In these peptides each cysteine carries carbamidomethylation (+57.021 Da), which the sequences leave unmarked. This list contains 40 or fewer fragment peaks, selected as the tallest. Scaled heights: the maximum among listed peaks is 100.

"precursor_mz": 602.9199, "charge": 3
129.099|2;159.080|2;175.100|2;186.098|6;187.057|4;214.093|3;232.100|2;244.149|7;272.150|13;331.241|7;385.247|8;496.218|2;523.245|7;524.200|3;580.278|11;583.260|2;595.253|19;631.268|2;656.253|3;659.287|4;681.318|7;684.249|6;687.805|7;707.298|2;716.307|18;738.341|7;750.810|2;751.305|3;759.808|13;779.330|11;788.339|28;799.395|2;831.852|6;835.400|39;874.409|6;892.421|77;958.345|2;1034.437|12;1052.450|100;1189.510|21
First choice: unassigned
Precursor neutral mass: 1805.738 Da

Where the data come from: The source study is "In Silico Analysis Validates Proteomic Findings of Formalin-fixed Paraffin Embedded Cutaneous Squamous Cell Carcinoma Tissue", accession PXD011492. The sample originates from Homo sapiens. The protein sample was treated with trypsin for digestion. MS used: LTQ Orbitrap.